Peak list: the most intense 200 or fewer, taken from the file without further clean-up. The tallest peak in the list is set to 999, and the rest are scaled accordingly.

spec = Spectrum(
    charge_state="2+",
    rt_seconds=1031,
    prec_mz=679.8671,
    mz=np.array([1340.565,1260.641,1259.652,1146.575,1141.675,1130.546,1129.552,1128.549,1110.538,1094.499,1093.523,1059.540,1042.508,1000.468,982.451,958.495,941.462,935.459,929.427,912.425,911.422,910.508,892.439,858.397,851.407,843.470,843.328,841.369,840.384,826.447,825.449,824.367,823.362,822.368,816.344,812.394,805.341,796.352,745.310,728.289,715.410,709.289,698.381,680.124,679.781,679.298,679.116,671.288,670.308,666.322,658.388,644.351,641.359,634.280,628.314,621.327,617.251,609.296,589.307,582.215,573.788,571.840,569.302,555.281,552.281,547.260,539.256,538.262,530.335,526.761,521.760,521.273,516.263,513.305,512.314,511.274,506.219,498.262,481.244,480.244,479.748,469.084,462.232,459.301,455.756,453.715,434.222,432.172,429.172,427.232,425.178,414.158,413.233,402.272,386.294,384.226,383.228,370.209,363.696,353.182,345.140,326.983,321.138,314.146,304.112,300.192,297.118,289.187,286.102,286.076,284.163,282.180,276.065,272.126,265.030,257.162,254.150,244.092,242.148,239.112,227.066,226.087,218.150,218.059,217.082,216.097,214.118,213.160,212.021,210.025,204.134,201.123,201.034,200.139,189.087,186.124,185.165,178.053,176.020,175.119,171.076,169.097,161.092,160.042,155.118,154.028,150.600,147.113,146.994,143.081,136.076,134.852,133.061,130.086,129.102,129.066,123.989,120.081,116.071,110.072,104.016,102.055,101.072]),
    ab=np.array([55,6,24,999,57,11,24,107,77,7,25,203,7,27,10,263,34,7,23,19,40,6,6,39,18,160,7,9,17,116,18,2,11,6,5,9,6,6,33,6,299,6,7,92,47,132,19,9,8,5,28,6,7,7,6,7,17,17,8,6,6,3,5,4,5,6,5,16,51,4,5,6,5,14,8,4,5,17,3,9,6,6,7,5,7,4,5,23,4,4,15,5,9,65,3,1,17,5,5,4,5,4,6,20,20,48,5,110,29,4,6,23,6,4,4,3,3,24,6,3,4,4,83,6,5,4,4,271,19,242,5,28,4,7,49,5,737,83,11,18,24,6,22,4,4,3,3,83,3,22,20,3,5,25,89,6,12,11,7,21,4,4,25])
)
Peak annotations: y1 (147.113); y2 (218.150); y3 (289.187); y4 (402.272); y5 (530.335); y6 (658.388); y7 (715.410); y8 (843.470); y9 (958.495); y9^2 (479.748); y10 (1059.540); y11 (1146.575); y11^2 (573.788); y12 (1259.652); b2 (213.160); b3 (300.192); b5 (516.263); y1-H2O (129.102); y1-NH3 (130.086); y2-H2O (200.139); y2-NH3 (201.123); y5-NH3 (513.305); y6-NH3 (641.359); y7-NH3 (698.381); y8-NH3 (826.447); y9-NH3 (941.462); y10-NH3 (1042.508); y10-H2O^2 (521.273); y10-NH3^2 (521.760); y12-H2O^2 (621.327); b3-H2O (282.180); b4-H2O (383.228); a2 (185.165); internal AA (143.081); internal ST-CO (161.092); internal ST-H2O (171.076); internal ST (189.087); internal DQ-CO (216.097); internal TD (217.082); internal QL (242.148); internal DQ (244.092); internal STD-H2O (286.102); internal STD (304.112); internal QGQ (314.146); internal TDQ (345.140); internal QQL (370.209); internal QLAA (384.226); internal GQQL (427.232); internal DQGQ (429.172); internal STDQ (432.172); imm. Q (101.072)
Proposed peptide: VISTDQGQQLAAK [0.99]
Modified residues: none; Calculated monoisotopic mass: 1357.7201 Da; Precursor error: -0.4 ppm

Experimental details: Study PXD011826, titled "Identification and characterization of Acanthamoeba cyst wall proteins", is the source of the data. The sample was sourced from Acanthamoeba castellanii str. Neff. The sample: strain: Neff; material: purified mature cyst walls. Proteolysis: trypsin.